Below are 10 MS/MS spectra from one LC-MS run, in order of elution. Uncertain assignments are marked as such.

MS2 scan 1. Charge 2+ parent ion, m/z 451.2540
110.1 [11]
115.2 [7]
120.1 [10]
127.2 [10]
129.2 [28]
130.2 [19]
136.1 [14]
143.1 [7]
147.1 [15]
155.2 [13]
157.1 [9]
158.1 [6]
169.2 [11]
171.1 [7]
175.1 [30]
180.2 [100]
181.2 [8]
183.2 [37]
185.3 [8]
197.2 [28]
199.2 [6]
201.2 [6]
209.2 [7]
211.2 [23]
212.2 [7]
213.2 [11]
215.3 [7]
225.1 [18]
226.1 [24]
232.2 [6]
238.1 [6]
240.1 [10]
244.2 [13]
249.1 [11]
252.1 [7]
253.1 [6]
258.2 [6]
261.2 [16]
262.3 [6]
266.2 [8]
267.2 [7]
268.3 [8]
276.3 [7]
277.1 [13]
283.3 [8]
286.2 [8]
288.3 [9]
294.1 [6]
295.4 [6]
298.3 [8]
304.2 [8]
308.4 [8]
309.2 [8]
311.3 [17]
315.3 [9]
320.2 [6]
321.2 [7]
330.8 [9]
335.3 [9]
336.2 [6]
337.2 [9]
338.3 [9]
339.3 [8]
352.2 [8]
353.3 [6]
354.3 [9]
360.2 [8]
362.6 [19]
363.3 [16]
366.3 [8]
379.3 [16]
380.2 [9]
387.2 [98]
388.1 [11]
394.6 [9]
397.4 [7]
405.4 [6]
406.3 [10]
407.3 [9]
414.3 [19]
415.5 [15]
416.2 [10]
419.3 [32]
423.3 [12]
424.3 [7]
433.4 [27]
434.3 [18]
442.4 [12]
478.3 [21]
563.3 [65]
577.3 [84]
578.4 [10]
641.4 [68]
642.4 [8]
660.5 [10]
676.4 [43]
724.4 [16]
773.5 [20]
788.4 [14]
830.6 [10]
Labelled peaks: 129.2: b2 or y1-H2O; 147.1: y1; 226.1: b3; 258.2: y2-H2O; 276.3: y2; 321.2: b4-H2O; 363.3: y3; 387.2: y7²⁺; 442.4: parent-H2O²⁺; 563.3: y5; 676.4: y6; 773.5: y7; 830.6: y8
Assignment: AGPLLSSEK, almost certain, 99%

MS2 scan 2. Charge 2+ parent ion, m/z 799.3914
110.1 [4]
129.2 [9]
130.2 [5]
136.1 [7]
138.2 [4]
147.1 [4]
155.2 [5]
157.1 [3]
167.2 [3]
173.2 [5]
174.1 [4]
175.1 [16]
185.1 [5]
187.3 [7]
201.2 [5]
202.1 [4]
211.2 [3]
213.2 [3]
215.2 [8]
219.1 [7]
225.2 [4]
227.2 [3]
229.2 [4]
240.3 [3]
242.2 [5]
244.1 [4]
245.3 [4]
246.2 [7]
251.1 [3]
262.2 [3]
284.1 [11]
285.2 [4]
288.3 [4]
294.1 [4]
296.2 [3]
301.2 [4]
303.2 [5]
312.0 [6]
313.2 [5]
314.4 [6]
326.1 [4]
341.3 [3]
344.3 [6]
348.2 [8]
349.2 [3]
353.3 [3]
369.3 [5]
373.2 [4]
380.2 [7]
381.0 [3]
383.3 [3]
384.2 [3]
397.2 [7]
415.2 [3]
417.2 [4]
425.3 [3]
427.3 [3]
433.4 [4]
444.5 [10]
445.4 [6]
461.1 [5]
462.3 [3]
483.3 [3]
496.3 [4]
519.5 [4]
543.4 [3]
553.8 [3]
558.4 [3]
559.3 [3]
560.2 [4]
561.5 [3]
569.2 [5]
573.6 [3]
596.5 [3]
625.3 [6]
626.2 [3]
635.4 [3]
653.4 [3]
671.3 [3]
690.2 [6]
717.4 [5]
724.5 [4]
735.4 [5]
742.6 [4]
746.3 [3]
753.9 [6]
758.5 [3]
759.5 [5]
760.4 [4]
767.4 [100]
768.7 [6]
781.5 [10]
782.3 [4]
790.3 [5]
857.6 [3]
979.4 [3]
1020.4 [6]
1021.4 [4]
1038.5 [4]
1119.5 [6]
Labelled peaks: nothing assigned
Assignment: unidentified

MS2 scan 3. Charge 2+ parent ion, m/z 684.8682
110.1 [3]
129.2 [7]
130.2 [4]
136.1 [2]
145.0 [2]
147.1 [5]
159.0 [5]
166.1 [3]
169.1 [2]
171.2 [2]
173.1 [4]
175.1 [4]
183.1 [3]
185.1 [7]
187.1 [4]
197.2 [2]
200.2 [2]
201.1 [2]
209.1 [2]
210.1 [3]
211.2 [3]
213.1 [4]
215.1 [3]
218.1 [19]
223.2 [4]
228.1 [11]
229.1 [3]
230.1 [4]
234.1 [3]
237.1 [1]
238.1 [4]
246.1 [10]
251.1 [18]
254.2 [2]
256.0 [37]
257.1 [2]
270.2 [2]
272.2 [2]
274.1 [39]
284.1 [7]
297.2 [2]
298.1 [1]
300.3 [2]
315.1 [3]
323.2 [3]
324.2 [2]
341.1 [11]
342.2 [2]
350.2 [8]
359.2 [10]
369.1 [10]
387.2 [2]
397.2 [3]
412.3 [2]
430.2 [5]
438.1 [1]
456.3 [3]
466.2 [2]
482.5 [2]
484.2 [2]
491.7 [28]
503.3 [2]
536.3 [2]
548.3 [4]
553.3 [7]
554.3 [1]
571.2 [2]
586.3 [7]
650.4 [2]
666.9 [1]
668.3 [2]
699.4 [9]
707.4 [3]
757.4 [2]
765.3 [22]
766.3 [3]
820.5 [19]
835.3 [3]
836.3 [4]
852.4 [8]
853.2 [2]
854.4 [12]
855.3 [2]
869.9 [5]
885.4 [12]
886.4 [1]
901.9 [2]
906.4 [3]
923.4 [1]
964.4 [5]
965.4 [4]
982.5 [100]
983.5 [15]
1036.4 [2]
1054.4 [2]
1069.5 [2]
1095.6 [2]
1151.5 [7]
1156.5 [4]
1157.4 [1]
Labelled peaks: nothing assigned
Assignment: no peptide assigned

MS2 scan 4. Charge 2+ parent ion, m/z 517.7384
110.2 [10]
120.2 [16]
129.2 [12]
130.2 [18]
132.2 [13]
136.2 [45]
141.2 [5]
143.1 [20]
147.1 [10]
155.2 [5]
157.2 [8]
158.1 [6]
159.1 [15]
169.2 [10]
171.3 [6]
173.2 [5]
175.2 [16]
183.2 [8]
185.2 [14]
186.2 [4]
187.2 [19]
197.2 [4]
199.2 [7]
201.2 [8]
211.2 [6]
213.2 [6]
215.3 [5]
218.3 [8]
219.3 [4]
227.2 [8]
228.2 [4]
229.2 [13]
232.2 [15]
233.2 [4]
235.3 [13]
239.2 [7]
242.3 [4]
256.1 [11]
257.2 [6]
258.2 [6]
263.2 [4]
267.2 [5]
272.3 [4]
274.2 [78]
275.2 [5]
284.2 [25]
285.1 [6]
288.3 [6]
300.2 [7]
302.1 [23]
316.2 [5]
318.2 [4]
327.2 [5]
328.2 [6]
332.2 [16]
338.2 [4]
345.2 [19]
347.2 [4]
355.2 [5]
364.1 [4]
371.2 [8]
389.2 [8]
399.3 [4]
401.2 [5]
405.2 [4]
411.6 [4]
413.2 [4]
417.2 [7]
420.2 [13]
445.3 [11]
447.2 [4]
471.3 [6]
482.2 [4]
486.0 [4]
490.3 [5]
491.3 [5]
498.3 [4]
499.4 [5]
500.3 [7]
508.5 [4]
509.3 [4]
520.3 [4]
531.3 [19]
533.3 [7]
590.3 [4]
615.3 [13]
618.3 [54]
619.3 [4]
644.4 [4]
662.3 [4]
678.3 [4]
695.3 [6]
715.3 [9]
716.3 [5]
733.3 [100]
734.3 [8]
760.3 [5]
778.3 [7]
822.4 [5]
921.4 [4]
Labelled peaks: 157.2: y1-H2O; 159.1: imm W; 175.2: y1; 232.2: y2; 274.2: a2; 284.2: b2-H2O; 302.1: b2; 328.2: y3-NH3; 345.2: y3; 389.2: a3; 417.2: b3; 531.3: y4; 618.3: y5; 619.3: y5 iso1; 662.3: a5; 733.3: y6; 734.3: y6 iso1
Assignment: DWDSWLGR, almost certain, 99%

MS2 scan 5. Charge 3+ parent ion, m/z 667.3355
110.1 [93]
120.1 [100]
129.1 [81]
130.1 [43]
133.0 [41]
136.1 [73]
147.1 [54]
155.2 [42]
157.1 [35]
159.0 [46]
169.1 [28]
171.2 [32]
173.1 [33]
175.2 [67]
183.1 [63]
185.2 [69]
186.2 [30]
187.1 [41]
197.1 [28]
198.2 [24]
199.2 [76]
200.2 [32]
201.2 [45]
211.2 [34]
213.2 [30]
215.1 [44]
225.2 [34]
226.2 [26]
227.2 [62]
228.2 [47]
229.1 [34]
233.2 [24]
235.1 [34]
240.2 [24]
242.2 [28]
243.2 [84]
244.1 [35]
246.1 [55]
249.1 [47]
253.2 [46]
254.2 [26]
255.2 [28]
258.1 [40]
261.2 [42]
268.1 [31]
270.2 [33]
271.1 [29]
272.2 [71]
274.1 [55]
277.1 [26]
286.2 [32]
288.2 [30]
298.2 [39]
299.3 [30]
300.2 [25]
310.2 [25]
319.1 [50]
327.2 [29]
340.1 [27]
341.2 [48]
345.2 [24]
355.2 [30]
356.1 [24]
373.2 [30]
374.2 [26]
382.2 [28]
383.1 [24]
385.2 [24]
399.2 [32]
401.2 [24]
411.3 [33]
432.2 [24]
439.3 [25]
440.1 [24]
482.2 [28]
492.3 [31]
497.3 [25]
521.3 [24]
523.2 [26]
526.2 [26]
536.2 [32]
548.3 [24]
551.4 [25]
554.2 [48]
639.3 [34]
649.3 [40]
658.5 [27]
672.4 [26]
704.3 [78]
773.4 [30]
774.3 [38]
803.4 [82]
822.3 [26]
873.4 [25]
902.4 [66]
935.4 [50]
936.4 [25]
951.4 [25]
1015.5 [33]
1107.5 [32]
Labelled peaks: nothing assigned
Assignment: not identified

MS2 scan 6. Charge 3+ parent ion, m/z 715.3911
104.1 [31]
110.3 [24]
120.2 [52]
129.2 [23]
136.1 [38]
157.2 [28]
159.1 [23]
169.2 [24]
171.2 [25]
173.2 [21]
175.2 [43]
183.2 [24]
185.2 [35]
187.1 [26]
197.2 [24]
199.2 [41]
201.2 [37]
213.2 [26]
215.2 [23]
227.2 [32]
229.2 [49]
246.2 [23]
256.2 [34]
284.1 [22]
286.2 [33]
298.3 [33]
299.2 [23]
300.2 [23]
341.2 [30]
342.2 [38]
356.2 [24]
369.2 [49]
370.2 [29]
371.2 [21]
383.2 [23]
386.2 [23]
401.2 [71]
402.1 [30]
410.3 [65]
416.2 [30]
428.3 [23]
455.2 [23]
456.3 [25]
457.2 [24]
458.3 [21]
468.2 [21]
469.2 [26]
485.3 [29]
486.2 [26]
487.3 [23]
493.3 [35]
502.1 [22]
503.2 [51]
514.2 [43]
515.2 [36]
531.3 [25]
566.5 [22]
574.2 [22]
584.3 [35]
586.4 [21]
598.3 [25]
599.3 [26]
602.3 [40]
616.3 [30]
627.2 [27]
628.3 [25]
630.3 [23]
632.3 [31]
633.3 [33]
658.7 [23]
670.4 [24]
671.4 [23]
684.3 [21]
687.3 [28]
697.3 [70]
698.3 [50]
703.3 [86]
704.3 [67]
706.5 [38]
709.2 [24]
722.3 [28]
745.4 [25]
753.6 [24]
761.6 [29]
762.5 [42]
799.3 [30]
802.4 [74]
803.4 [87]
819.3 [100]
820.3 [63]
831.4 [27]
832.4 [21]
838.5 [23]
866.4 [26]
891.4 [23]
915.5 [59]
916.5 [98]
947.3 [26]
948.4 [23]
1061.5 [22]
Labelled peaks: 120.2: imm F; 173.2: a2; 175.2: y1; 183.2: b2-H2O; 201.2: b2; 386.2: y3; 468.2: y4-NH3; 485.3: y4; 531.3: b9²⁺; 598.3: y5; 599.3: y10²⁺; 915.5: y15²⁺; 947.3: b8; 1061.5: b9
Assignment: SIDNLKEM(+15.99)NKPFILVPNR, more likely than not, 75%

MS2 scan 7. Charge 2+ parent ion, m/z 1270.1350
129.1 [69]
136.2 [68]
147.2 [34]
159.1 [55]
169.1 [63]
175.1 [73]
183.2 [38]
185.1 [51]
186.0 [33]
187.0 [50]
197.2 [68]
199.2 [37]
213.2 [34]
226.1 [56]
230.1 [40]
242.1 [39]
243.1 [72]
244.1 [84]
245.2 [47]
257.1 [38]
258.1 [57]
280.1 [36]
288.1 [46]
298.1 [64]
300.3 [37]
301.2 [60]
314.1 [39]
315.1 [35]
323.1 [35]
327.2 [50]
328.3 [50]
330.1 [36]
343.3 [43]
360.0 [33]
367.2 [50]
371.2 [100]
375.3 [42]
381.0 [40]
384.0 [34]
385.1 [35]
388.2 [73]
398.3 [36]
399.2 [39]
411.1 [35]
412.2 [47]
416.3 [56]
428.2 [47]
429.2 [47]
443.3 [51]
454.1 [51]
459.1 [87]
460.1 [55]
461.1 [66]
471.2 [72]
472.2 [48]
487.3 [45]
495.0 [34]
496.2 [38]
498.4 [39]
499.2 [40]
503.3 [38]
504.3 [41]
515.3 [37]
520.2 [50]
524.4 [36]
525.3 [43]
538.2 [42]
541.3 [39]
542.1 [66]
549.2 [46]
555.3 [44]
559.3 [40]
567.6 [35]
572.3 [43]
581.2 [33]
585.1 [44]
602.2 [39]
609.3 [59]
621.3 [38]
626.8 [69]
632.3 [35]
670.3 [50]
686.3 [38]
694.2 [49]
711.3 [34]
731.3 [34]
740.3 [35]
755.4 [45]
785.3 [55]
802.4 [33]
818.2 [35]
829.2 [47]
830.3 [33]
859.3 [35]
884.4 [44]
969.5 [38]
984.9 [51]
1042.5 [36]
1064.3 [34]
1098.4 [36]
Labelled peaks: nothing assigned
Assignment: no peptide assigned

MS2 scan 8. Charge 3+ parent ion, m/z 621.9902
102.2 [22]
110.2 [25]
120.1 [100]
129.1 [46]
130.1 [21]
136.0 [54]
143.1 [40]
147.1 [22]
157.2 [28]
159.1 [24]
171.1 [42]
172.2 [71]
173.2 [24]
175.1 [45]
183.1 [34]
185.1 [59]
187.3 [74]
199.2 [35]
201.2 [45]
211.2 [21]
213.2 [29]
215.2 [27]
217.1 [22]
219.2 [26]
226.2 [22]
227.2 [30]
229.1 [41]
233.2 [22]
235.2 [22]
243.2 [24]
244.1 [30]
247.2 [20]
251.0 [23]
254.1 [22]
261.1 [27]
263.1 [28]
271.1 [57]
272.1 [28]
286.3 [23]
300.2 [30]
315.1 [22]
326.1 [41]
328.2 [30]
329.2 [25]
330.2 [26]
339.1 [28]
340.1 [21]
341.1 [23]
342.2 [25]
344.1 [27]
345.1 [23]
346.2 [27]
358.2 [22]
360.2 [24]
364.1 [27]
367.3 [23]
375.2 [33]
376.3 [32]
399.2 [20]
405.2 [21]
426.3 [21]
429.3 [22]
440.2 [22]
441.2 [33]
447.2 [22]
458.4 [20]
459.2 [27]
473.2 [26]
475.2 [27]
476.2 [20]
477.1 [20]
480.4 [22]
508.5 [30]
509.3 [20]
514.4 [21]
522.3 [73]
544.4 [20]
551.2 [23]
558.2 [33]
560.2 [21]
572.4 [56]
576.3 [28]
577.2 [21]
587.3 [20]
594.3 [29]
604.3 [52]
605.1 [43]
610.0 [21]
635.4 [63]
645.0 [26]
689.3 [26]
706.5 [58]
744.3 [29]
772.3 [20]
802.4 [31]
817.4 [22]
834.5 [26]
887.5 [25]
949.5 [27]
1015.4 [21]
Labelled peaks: nothing assigned
Assignment: no peptide assigned

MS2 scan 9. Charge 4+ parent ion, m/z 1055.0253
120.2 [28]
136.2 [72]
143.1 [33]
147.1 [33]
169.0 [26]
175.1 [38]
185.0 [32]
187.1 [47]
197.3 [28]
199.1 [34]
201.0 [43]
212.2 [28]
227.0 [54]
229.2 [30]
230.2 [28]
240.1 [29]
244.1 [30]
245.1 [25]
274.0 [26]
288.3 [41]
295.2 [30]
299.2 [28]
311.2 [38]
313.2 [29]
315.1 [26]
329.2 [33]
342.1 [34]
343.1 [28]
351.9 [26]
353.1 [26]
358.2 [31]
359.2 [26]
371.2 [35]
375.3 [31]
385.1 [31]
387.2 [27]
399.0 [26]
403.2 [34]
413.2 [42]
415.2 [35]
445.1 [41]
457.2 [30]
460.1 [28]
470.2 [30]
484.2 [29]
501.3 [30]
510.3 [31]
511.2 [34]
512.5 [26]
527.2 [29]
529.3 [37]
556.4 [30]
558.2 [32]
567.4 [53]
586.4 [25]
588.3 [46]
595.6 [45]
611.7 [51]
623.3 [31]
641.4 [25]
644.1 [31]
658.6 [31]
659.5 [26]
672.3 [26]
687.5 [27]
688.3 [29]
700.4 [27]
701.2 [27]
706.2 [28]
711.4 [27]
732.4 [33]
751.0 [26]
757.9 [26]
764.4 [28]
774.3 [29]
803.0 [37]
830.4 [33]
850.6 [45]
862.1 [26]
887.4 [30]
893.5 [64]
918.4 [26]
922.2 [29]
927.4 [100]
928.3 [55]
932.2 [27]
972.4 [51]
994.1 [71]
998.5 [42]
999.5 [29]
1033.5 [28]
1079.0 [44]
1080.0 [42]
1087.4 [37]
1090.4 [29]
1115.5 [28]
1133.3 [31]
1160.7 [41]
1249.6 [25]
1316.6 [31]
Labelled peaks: nothing assigned
Assignment: no reliable match

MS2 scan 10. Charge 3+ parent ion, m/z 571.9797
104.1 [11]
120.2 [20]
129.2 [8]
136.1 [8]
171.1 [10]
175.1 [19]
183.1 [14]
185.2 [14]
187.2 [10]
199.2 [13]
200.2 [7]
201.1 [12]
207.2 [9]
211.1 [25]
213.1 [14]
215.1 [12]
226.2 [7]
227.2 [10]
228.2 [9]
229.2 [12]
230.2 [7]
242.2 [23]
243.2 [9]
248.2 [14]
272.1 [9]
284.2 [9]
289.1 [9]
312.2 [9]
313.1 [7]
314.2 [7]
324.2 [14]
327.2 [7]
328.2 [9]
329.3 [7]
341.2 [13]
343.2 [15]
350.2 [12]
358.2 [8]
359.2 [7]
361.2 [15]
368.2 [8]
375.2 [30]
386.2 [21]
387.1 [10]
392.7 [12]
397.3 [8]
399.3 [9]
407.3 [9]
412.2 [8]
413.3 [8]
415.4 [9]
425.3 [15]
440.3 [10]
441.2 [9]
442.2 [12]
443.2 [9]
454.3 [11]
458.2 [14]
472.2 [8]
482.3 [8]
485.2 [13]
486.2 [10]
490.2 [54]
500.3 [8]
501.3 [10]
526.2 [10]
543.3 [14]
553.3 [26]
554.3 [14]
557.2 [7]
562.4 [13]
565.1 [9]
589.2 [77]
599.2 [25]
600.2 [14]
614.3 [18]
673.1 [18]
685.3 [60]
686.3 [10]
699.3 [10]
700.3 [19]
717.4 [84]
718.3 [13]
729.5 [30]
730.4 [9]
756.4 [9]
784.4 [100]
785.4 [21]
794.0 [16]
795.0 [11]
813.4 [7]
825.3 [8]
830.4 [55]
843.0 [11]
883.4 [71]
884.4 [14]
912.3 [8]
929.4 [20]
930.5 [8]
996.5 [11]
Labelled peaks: nothing assigned
Assignment: none found

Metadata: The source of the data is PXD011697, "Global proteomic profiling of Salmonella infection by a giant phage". Organism of origin: Salmonella phage SPN3US. Sample conditions: material: cells; medium: M9CA medium with glucose. The peptides result from digestion with trypsin. Instrument for these spectra: Orbitrap Fusion Lumos. The fragment scans are low resolution (about ±0.5 m/z).